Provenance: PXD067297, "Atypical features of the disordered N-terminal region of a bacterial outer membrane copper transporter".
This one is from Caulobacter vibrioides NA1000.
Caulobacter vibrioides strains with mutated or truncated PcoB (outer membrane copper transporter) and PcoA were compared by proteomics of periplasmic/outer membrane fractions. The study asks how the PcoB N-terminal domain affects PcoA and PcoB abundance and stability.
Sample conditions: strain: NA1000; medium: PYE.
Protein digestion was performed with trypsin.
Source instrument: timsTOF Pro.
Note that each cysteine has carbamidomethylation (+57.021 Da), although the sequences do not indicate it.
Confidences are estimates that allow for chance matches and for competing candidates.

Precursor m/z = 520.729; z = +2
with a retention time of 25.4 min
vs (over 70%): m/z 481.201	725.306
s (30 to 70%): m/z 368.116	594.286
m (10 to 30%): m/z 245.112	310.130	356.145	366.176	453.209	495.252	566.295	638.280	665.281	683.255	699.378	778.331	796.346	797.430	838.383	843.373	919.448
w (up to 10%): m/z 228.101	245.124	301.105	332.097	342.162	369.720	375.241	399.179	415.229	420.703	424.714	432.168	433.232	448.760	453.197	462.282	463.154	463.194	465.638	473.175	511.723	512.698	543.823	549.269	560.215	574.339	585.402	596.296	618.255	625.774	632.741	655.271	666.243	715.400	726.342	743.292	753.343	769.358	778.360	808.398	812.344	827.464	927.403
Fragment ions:
245.112,y(2) +PE
495.252,y(4) +HL
725.306,y(6) +DD
838.383,y(7) +I
683.255,b(6)
796.346,b(7) +L
778.331,b(7)-H2O
511.723,p-H2O++
366.176,internal DHL
368.116,internal DDH
481.201,internal IDDH
Possible peptides:
  DSIDDHLPE: 99%
Chemical formula: C43H65N11O19
Explained intensity: 45%
Cleavages seen: 5 of 8
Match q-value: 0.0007
Protein match: Transcriptional regulator TipR (tipR, A0A0H3C6G9)
Protein's organism: Caulobacter vibrioides
Precursor neutral mass: 1039.443 Da
Termini: one end was not made by the enzyme
Order not shown by the fragments: D1-S2, P8-E9